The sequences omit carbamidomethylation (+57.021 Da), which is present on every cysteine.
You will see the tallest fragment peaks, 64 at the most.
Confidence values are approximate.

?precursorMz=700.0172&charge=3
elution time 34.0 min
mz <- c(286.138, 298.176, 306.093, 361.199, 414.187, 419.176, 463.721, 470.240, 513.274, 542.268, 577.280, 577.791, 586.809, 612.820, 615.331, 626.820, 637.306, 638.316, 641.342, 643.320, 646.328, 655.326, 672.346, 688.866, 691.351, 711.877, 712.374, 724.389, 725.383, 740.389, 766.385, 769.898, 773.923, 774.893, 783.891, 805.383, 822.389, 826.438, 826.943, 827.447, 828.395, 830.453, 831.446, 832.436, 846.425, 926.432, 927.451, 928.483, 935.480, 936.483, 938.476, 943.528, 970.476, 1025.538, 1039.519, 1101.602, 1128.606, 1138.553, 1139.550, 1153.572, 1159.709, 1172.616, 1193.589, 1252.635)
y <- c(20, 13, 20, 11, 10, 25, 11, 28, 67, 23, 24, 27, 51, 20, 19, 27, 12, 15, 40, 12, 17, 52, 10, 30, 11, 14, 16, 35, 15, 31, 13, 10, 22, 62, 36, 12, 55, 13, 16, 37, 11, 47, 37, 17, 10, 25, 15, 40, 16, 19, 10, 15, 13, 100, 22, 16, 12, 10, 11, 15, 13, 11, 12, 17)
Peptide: PGGARDEGSVLGGVGLGSLLGDD
Certainty: 0.99
Calculated mass: 2097.0338 Da; Error: -1.9 ppm; Share of listed intensity explained: 35%; Bond coverage: 11 of 22; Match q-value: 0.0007; Order not shown by the fragments: P1-S9, G21-D23
Explained peaks: 774.893: b18-H2O++ | 655.326: b15++ | 831.446: b19-H2O++ | 783.891: b18++ | 740.389: b17++ | 626.820: b14++ | 419.176: y4+ | 926.432: b10+ | 577.280: b13++ | 1039.519: b11+ | 306.093: y3+ | 286.138: LGD internal | 646.328: b15-H2O++ | 1252.635: b14+ | 935.480: y20-NH3++ | 712.374: b16++ isotope | 1153.572: b13+ | 711.877: b16++ | 1172.616: y13+ | 463.721: b10++ | 828.395: y9-H2O+ | 846.425: y9+ | 414.187: b9++

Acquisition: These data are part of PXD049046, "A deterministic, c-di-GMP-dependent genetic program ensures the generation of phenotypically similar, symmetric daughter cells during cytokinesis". The sample under study is from Myxococcus xanthus. Experimental condition: material: cells; treatment: biotin 100 µM and cephalexin 35 µg/ml; time: 4 h; medium: 1% CTT liquid medium; extract: streptavidin enrichment of biotinylated proteins, on-bead tryptic digest. Protein cleavage by trypsin. These are HCD spectra acquired on Orbitrap Exploris 480.